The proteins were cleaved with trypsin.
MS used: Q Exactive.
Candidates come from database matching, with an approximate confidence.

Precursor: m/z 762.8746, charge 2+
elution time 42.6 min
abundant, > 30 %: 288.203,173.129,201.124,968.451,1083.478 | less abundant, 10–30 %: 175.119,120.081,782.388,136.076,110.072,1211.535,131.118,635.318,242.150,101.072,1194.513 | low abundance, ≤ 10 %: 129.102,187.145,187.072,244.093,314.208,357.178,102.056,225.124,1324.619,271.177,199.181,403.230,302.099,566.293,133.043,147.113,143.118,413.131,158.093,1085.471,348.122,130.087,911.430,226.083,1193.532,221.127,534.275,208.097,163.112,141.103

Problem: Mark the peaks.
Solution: 101.072 -> immonium Q, 102.056 -> immonium E, 120.081 -> immonium F, 158.093 -> y1-NH3, 173.129 -> a2, 175.119 -> y1, 187.072 -> internal GE, 201.124 -> b2, 242.150 -> internal LQ, 244.093 -> internal QD, 271.177 -> y2-NH3, 288.203 -> y2, 302.099 -> internal DGE, 314.208 -> b3, 348.122 -> internal TMD, 357.178 -> internal LQD, 403.230 -> y3, 534.275 -> y4, 635.318 -> y5, 782.388 -> y6, 911.430 -> y7, 968.451 -> y8, 1083.478 -> y9, 1193.532 -> y10-H2O, 1194.513 -> y10-NH3, 1211.535 -> y10, 1324.619 -> y11

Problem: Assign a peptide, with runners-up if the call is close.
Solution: SLLQDGEFTMDLR
Certainty: 99%
Could also be: none in contention